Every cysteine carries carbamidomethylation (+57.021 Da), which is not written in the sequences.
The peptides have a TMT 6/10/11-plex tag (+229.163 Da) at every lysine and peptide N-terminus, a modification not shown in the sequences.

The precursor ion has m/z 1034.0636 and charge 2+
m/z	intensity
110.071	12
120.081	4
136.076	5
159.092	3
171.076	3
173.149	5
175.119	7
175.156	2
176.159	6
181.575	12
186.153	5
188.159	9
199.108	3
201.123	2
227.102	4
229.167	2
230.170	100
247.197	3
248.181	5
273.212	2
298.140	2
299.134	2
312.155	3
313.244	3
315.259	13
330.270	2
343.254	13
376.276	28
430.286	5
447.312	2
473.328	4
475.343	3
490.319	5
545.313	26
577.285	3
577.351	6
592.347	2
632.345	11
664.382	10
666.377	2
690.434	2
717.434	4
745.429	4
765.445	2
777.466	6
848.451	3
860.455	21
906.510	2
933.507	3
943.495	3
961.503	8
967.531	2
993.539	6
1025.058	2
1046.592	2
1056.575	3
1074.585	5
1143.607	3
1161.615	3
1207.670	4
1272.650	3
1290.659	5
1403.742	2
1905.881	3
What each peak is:
y1: 376.276
y2: 490.319
y3: 577.351
y4: 664.382
y5: 777.466
y6: 906.510
y7: 993.539
y9: 1207.670
b1: 343.254
b2: 430.286
b3: 545.313
b4: 632.345
b5: 745.429
b6: 860.455
b7: 961.503
b8: 1074.585
b9: 1161.615
b10: 1290.659
b11: 1403.742
b7-18: 943.495
b8-18: 1056.575
b9-18: 1143.607
b10-18: 1272.650
a1: 315.259
a5: 717.434
a7: 933.507
a8: 1046.592
p-18^2+: 1025.058
internal-SL: 201.123
tag ion: 230.170
Best hit: LSDSLDTLSEISSNK (confidence 0.99)
PTMs: only the fixed ones
Molecular formula: C82[13C]8H153N19[15N]2O33
Error: -1.1 ppm
Cleavages seen: 14 of 14
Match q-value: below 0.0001
Neutral mass: 2066.113 Da
Residues whose order the peaks leave open: none

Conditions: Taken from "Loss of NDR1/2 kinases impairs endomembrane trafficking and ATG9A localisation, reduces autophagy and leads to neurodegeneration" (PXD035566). Sample source (organism): Mus musculus. Experimental condition: strain: C57BL/6J background; material: hippocampus; time: postnatal day 20; extract: total proteome (phospho-enrichment flow-through), high-pH reversed-phase fraction; tmt mix: 5 control and 5 Ndr1/2 double knockout hippocampi; fraction: high-pH fraction 4. Proteins were proteolysed with trypsin. Instrument used: Orbitrap Eclipse. Fragmentation used: HCD.